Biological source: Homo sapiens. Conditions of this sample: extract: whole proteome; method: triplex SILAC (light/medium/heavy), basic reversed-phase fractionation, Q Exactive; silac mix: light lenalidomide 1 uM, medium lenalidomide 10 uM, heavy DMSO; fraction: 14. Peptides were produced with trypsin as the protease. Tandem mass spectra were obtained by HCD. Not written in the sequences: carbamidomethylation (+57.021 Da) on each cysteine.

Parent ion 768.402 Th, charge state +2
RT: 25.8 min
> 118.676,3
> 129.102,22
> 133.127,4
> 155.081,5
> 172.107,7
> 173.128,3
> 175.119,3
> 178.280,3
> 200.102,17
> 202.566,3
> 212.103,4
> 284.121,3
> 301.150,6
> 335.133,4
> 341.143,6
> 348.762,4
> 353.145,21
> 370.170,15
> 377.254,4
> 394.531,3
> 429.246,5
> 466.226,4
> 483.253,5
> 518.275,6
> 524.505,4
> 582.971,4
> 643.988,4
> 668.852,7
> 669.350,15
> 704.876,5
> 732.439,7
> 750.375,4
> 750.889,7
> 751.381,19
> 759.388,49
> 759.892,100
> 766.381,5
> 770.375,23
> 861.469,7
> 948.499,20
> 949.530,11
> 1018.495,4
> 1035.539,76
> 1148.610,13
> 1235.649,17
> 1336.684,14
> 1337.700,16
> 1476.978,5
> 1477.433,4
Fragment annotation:
175.12 y1 +R
732.44 y6
861.47 y7 +E
948.50 y8 +S
1035.54 y9 +S
518.28 y9++
1148.61 y10 +I
1235.65 y11 +S
1336.68 y12 +T
668.85 y12++
200.10 b2 +QA
301.15 b3 +T
1018.50 y9-NH3
284.12 b3-NH3
370.17 b4-H2O
483.25 b5-H2O
172.11 a2
759.39 precursor-H2O++
759.89 precursor-NH3++
Interpretation: QATSISSETKNTLR
Confidence: 99%
Backbone bonds with an ion: 8 of 13
Protein match: DNA mismatch repair protein Msh6 (MSH6, P52701)
Position in protein: 325-338
Protein's organism: Homo sapiens
Measured neutral mass: 1534.789 Da
Order not shown by the fragments: Q1-A2, T9-L13